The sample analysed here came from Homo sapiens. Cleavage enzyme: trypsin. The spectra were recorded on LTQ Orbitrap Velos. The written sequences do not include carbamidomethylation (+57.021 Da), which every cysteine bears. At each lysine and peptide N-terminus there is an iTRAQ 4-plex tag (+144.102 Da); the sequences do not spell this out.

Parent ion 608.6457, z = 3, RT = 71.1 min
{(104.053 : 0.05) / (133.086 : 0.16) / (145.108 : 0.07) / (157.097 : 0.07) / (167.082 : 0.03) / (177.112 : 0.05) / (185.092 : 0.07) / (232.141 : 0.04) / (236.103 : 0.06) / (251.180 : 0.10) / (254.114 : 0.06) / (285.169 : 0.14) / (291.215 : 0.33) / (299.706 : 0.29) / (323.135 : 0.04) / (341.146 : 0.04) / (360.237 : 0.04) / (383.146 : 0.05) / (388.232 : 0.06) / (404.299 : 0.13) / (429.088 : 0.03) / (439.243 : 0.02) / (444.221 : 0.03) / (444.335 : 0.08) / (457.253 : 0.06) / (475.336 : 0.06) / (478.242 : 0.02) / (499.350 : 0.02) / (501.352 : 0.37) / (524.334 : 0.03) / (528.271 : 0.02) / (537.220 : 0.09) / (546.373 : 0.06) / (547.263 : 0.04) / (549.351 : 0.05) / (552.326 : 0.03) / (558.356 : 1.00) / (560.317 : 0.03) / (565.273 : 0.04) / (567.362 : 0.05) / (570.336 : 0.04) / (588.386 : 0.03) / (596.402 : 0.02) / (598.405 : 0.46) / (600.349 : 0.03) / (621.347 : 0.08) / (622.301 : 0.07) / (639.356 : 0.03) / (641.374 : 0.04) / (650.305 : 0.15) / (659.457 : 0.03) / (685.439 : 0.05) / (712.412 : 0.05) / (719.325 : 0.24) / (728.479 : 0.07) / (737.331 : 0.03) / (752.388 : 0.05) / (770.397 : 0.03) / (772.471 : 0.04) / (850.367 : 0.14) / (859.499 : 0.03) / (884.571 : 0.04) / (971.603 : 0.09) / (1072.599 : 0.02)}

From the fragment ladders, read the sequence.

Neutral precursor mass: 1822.915 Da, from m/z 608.6457 at charge 3+.

The y series is read from the C-terminus and starts from water plus a proton (19.018):
y1 291.215: +272.197 = K(+144.10)
y2 404.299: +113.084 = L/I
y3 501.352: +97.053 = P
y4 598.405: +97.053 = P
y5 685.439: +87.034 = S
y6 772.471: +87.032 = S
y7 859.499: +87.028 = S
Spacing between the final y ion and MH+: 964.42 = unidentified residues

The b-ion series, read from the N-terminus, with a start of 1.007 (one proton):
b? 383.146: +382.139 = unidentified residues
b? 537.220: +154.074 = a gap, perhaps G + P
b? 650.305: +113.085 = L/I
b? 737.331: +87.026 = S

Joining the ladders at b 737.331 and y 859.499: 228.10 = a gap, perhaps D + L/I, or E + V, or M + P, or N + N

Result: {382.139}{154.074}LS{228.10}SSSPPLK, incomplete where a mass is shown. L is written for L/I.

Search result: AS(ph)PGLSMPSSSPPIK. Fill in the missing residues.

The gap of 382.139 is (itraq4)-AS(ph), calculated 382.138.
The gap of 154.074 is PG, calculated 154.074.
The gap of 228.10 is MP, calculated 228.093.
Its calculated mass is 1822.914 Da, and the precursor gives 1822.915.

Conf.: 0.99
Ions assigned: 104.053 (Imm-M); 145.108 (whole tag); 157.097 (int PS-CO); 167.082 (int PS-H2O); 185.092 (int PS); 251.180 (y3²⁺); 285.169 (b2-H3PO4); 291.215 (y1); 299.706 (y4²⁺); 383.146 (b2); 404.299 (y2); 439.243 (b4-H3PO4); 501.352 (y3); 537.220 (b4); 552.326 (b5-H3PO4); 598.405 (y4); 639.356 (b6-H3PO4); 650.305 (b5); 685.439 (y5); 719.325 (b6-H2O); 737.331 (b6); 770.397 (b7-H3PO4); 772.471 (y6); 850.367 (b7-H2O); 859.499 (y7)